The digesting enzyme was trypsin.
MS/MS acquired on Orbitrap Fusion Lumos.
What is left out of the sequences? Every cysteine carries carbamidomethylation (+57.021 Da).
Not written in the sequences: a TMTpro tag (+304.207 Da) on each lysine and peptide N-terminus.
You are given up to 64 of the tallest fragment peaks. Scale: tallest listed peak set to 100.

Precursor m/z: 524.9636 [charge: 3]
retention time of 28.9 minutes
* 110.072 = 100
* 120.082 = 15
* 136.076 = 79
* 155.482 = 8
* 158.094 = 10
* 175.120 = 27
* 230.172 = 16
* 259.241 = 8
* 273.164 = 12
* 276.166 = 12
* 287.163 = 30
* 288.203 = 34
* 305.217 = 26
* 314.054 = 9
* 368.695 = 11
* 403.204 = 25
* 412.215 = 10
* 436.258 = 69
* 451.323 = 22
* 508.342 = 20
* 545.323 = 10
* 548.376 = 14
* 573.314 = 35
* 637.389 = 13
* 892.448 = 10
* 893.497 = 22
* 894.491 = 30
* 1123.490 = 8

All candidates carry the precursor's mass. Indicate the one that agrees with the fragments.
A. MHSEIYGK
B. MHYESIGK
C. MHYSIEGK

Candidate C. The b and y ion matches total 5 for A, 6 for B and 8 for C.

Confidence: 0.99
Labelled peaks:
110.072 Imm-H
136.076 Imm-Y
436.258 b1
573.314 b2
287.163 b2^2
305.217 cleaved tag
403.204 b4-H2O^2
451.323 y1
508.342 y2
637.389 y3
368.695 b3^2
545.323 a2
412.215 b4^2